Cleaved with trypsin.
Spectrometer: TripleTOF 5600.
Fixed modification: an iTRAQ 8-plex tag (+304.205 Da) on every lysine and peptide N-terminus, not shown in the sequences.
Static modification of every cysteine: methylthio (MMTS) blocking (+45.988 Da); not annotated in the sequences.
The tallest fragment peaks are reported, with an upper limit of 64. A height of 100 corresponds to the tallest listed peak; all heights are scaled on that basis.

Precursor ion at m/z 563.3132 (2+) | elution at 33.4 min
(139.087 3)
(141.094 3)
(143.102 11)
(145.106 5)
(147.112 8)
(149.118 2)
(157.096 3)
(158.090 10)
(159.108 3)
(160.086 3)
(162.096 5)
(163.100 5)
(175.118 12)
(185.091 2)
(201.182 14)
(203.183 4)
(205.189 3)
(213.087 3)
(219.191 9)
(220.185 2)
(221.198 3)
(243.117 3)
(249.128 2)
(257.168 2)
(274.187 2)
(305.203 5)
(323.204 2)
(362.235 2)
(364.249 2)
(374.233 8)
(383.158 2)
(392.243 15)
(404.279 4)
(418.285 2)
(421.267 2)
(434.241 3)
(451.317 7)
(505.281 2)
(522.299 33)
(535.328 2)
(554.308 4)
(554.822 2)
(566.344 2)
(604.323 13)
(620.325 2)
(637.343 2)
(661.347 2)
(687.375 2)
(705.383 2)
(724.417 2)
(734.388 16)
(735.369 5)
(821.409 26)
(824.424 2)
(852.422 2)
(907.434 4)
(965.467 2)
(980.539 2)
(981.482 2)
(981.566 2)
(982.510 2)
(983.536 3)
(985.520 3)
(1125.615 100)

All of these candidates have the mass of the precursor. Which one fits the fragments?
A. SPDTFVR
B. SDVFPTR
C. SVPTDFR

Answer: A
Ion matches (b and y): 8 for A, 3 for B and 3 for C.

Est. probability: 0.99
Peaks accounted for:
175.118	y1
274.187	y2
522.299	y4
637.343	y5
734.388	y6
392.243	b1
604.323	b3
705.383	b4
158.090	y1-NH3
505.281	y4-NH3
687.375	b4-H2O
364.249	a1
554.308	precursor-H2O++
1125.615	precursor